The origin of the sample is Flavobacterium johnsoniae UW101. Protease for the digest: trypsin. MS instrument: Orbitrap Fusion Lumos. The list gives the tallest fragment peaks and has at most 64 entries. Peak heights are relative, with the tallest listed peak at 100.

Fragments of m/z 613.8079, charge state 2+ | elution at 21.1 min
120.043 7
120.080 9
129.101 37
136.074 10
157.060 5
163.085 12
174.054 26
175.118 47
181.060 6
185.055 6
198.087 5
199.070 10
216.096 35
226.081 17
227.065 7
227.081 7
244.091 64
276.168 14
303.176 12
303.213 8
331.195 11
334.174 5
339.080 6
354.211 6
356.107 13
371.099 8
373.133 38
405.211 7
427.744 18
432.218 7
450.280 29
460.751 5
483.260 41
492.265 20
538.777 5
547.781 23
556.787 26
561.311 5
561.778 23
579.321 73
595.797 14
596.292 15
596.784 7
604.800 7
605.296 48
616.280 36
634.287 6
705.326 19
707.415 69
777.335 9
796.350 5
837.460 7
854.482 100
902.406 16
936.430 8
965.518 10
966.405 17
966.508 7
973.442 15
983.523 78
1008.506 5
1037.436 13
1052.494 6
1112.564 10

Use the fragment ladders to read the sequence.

The precursor, m/z 613.8079 with charge state 2+, has neutral mass 1225.601 Da.

The y series goes from the C-terminus, and its starting value is water plus a proton (19.018):
y1 175.118: +156.100 = R
y2 303.213: +128.095 = K
y3 450.280: +147.067 = F
y4 579.321: +129.041 = E
y5 707.415: +128.094 = K
y6 854.482: +147.067 = F
y7 983.523: +129.041 = E
y8 1112.564: +129.041 = E
The last y ion falls 114.04 short of MH+, which corresponds to N

Reading from the N-terminal end, the b series starts at a proton (1.007):
b2 244.091: +243.084 = a gap that may be D + Q, or E + N, or G + W (this step gives no order)
b3 373.133: +129.042 = E
b ion 777.335: +404.202 = an unread stretch
b ion 1052.494: +275.159 = a gap that may be F + K (this step gives no order)
The last b ion falls 156.10 short of MH+ minus water, which corresponds to R

Record: peptide NEEFKEFKR, matched; mass 1225.609 Da, calculated.

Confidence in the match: 99%
Fragment assignments: 175.118: y1 | 303.213: y2 | 450.280: y3 | 579.321: y4 | 707.415: y5 | 354.211: y5(2+) | 854.482: y6 | 427.744: y6(2+) | 983.523: y7 | 492.265: y7(2+) | 1112.564: y8 | 556.787: y8(2+) | 244.091: b2 | 373.133: b3 | 777.335: b6 | 1052.494: b8 | 561.311: y4-H2O | 837.460: y6-NH3 | 965.518: y7-H2O | 483.260: y7-H2O(2+) | 547.781: y8-H2O(2+) | 226.081: b2-H2O | 227.065: b2-NH3 | 356.107: b3-NH3 | 216.096: a2 | 604.800: precursor-H2O(2+) | 605.296: precursor-NH3(2+) | 276.168: int(FK) | 405.211: int(EFK) | 120.080: immonium F